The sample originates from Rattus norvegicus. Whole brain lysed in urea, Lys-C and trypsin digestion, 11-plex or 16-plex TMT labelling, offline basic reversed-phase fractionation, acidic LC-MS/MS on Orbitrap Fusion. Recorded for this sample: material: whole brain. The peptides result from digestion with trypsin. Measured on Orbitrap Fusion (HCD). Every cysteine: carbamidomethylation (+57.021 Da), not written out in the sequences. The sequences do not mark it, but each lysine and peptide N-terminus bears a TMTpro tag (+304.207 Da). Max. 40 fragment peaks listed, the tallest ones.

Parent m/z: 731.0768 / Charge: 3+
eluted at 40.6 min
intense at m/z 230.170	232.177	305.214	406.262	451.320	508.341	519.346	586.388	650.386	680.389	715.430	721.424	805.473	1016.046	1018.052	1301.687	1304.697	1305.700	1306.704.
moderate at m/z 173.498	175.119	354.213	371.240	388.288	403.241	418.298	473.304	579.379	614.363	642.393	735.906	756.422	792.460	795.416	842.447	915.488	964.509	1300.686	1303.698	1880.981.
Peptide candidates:
#1 TLMAAGDKDGDGK (secure, 99%)
Molecular formula: C75[13C]21H162N18[15N]6O30S | Error: -2.3 ppm | Share of listed intensity explained: 43% | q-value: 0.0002 | Source protein: Parvalbumin alpha (Pvalb, P02625) | Protein positions: 85-97 | Organism: Rattus norvegicus
Annotation: whole tag 305.21, b1 406.26, y1 451.32, y2 508.34, b2 519.35, y6++ 614.36, b3 650.39, y4 680.39, b4 721.42, y9++ 735.91, b9++ 756.42, b5 792.46, y5 795.42, b11++ 842.45, b7 964.51